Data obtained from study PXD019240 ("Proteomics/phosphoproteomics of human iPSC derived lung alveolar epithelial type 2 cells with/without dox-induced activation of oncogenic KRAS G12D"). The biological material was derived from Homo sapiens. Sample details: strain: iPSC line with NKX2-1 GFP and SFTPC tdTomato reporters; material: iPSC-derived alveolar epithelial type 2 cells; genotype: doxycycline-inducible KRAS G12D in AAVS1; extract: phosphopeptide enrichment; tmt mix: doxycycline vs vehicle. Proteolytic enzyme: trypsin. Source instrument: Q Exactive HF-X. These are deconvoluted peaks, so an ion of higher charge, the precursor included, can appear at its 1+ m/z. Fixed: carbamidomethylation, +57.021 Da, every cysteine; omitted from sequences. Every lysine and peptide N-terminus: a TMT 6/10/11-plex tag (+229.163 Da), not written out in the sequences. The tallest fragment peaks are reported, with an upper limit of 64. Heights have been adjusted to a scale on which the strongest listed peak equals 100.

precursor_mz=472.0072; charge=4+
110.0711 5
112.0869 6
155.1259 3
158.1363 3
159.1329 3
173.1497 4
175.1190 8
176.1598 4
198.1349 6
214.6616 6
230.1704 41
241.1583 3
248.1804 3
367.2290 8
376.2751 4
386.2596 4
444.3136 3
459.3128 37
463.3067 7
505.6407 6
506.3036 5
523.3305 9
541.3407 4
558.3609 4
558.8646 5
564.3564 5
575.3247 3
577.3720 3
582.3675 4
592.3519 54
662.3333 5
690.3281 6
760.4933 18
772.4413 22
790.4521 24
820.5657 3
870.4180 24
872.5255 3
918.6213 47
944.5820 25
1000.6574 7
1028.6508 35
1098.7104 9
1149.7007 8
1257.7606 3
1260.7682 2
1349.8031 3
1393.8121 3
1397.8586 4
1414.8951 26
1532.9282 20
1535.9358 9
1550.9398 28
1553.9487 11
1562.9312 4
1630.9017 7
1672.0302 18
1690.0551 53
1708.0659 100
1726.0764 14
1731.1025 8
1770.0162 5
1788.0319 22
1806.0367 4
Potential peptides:
1. HRS[+79.9663]PT[+79.9663]PKSK 99%
Modified residues: phosphorylation on S3 and phosphorylation on T5; Molecular formula: C68[13C]12H138N19[15N]3O25P2; Monoisotopic mass: 1883.9992 Da; Mass error: +0.2 ppm; Share of listed intensity explained: 26%; Bond coverage: 7 of 8; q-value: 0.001; Organism: Homo sapiens; Neutral mass: 1884.000 Da
Peak assignments:
y1	376.2751
y2	463.3067
y3	820.5657
y4^2	459.3128
b1	367.2290
b2	523.3305
b3	690.3281
y5-H3PO4	1000.6574
b2-NH3	506.3036
b3-H3PO4	592.3519
b5-H3PO4	870.4180
a3	662.3333
imm. H	110.0711
imm. R-NH3	112.0869
cleaved tag	230.1704